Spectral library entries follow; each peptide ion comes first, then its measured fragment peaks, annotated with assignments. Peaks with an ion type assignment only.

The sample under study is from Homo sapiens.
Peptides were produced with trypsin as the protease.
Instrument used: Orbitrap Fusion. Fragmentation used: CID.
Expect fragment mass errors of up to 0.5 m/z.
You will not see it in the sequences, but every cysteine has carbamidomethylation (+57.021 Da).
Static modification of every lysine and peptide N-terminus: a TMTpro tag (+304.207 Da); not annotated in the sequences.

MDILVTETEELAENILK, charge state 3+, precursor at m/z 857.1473
(451.36 23) [y1],
(452.36 2) [y1 isotope],
(564.45 38) [y2],
(565.44 11) [y2 isotope],
(677.48 3) [y3],
(678.51 1) [y3 isotope],
(733.54 12) [b10²⁺],
(777.53 3) [b4],
(780.97 3) [b11-H2O²⁺],
(790.17 18) [b11²⁺],
(791.55 8) [y4],
(792.57 5) [y4 isotope],
(825.77 17) [b12²⁺],
(876.53 6) [b5],
(877.63 3) [b5 isotope],
(890.09 11) [b13²⁺],
(903.58 2) [y5-NH3],
(920.58 5) [y5],
(947.07 6) [b14²⁺],
(991.71 4) [y6],
(1003.77 100) [b15²⁺],
(1060.27 18) [b16²⁺],
(1106.57 2) [b7],
(1465.73 2) [b10]
Chance of being right: 99%

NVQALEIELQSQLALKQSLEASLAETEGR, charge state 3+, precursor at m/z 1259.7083
(646.43 36) [b3],
(717.50 39) [b4],
(830.55 36) [b5],
(862.59 44) [y8],
(912.21 39) [y14²⁺],
(933.62 74) [y9],
(959.68 71) [b6],
(968.73 35) [y15²⁺],
(1004.05 40) [y16²⁺],
(1062.59 49) [y10],
(1072.74 69) [b7],
(1168.16 49) [y19²⁺],
(1194.41 100) [b16²⁺],
(1201.77 77) [b8],
(1314.87 45) [b9],
(1353.45 36) [y22²⁺],
(1390.78 76) [y13],
(1391.86 37) [y13 isotope],
(1410.00 38) [y23²⁺],
(1442.99 37) [b10],
(1458.41 37) [b21²⁺],
(1474.51 39) [y24²⁺],
(1549.58 35) [b23-H2O²⁺],
(1566.61 40) [y26²⁺],
(1630.51 50) [y27²⁺],
(1658.51 57) [b25²⁺],
(1802.32 55) [b28²⁺],
(1823.14 42) [y14],
(1936.13 41) [y15]
Chance of being right: 99%